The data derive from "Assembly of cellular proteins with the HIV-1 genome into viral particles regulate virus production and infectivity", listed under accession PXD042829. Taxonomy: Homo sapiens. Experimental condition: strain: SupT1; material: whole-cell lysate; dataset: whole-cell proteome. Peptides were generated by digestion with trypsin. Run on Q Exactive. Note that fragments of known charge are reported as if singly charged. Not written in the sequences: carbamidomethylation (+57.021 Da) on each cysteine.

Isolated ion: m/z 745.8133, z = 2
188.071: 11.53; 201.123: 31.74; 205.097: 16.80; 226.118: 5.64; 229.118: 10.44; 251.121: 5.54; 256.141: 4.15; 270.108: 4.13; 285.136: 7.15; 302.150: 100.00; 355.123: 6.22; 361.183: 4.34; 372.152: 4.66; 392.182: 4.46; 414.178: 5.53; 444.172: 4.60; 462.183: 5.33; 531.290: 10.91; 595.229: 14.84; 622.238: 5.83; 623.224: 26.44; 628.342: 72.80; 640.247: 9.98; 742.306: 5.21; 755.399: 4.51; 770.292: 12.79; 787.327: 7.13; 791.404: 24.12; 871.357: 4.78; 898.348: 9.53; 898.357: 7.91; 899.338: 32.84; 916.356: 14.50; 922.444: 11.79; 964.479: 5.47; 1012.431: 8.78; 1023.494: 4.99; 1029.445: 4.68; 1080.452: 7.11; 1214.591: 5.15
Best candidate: QENMHFEICPW - very high, 99%
Modified residues: only the fixed ones; Formula: C66H91N17O19S2; Calculated monoisotopic mass: 1489.6119 Da; Error: +0.1 ppm; Matched intensity: 52%; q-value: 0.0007; Taxon: Homo sapiens; Residues whose order the peaks leave open: Q1-N3, M4-H5
Ions assigned:
188.071: 11.53 <?>; 201.123: 31.74 <?>; 205.097: 16.80 <y1>; 226.118: 5.64 <?>; 229.118: 10.44 <?>; 251.121: 5.54 <?>; 256.141: 4.15 <?>; 270.108: 4.13 <?>; 285.136: 7.15 <internal-HF>; 302.150: 100.00 <y2>; 355.123: 6.22 <b3-NH3>; 361.183: 4.34 <?>; 372.152: 4.66 <b3>; 392.182: 4.46 <?>; 414.178: 5.53 <internal-HFE>; 444.172: 4.60 <y3-H2O>; 462.183: 5.33 <y3>; 531.290: 10.91 <?>; 595.229: 14.84 <?>; 622.238: 5.83 <b5-H2O>; 623.224: 26.44 <b5-NH3>; 628.342: 72.80 <?>; 640.247: 9.98 <b5>; 742.306: 5.21 <?>; 755.399: 4.51 <?>; 770.292: 12.79 <b6-NH3>; 787.327: 7.13 <b6>; 791.404: 24.12 <?>; 871.357: 4.78 <?>; 898.348: 9.53 <b7-H2O>; 898.357: 7.91 <?>; 899.338: 32.84 <b7-NH3>; 916.356: 14.50 <b7>; 922.444: 11.79 <?>; 964.479: 5.47 <?>; 1012.431: 8.78 <b8-NH3>; 1023.494: 4.99 <?>; 1029.445: 4.68 <b8>; 1080.452: 7.11 <?>; 1214.591: 5.15 <?>